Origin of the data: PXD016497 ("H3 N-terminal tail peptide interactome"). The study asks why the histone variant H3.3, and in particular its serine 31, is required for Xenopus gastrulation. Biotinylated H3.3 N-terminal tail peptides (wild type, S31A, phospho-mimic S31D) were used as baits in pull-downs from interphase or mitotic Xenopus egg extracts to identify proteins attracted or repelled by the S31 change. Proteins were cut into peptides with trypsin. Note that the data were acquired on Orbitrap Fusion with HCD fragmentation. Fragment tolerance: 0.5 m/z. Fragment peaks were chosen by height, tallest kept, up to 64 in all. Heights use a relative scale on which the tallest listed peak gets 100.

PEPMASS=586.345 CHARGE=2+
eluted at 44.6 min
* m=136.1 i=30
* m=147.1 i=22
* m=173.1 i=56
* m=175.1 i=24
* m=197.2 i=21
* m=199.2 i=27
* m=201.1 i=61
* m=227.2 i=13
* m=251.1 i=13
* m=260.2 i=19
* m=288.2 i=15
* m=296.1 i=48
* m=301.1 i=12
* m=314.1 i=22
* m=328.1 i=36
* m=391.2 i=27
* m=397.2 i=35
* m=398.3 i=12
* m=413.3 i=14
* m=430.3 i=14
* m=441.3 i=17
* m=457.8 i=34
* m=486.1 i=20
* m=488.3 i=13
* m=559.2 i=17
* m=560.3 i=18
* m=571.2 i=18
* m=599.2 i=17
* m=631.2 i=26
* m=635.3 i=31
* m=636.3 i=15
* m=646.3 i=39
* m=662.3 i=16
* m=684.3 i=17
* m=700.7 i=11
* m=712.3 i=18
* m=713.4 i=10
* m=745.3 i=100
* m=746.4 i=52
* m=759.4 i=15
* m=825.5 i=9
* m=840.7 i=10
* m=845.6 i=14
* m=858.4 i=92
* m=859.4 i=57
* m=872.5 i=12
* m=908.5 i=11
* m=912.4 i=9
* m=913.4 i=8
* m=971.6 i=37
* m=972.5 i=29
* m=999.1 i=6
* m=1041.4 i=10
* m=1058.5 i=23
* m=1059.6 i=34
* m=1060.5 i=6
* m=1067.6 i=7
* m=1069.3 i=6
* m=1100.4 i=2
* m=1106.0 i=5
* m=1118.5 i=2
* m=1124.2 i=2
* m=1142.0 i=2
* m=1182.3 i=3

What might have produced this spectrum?
LSILNAYHLK
Probability correct: 99%

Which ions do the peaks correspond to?
147.1 (y1), 260.2 (y2), 397.2 (y3), 560.3 (y4), 631.2 (y5), 745.3 (y6), 858.4 (y7), 971.6 (y8), 1058.5 (y9), 201.1 (b2), 314.1 (b3), 912.4 (b8), 296.1 (b3-H2O), 173.1 (a2), 136.1 (immonium Y), 398.3 (y3 isotope), 746.4 (y6 isotope), 859.4 (y7 isotope), 972.5 (y8 isotope)

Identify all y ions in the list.
y1, y2, y3, y4, y5, y6, y7, y8 and y9.

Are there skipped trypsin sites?
The peptide contains none.